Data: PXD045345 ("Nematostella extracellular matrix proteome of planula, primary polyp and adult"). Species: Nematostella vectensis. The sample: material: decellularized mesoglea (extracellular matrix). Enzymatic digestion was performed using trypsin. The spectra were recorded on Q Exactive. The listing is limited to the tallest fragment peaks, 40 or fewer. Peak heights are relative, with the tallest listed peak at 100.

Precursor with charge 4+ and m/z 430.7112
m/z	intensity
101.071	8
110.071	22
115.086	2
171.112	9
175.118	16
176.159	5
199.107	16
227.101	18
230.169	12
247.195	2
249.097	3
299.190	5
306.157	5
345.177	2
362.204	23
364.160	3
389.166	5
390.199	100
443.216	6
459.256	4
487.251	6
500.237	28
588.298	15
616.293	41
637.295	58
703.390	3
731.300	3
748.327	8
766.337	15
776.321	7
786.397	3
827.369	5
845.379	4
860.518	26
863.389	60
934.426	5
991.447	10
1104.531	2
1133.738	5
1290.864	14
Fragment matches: 110.07 [H immonium]; 171.11 [int LG]; 175.12 [y1]; 199.11 [int PE-CO]; 227.10 [int PE]; 230.17 [whole tag]; 306.16 [y2]; 362.20 [a1]; 364.16 [int PEH]; 390.20 [b1]; 443.22 [y3]; 459.26 [a2]; 487.25 [b2]; 500.24 [y4]; 588.30 [a3]; 616.29 [b3]; 637.30 [y5]; 748.33 [y6-H2O]; 766.34 [y6]; 786.40 [b5]; 845.38 [y7-H2O]; 863.39 [y7]; 934.43 [y8]; 991.45 [y9]; 1104.53 [y10]
Rank 1: (tmt)-C(cam)PELGAPEHGHMR (firm)
Calculated monoisotopic mass: 1718.8184 Da
Precursor mass error: -1.6 ppm
Matched intensity: 84%
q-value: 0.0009
Neutral mass: 1718.816 Da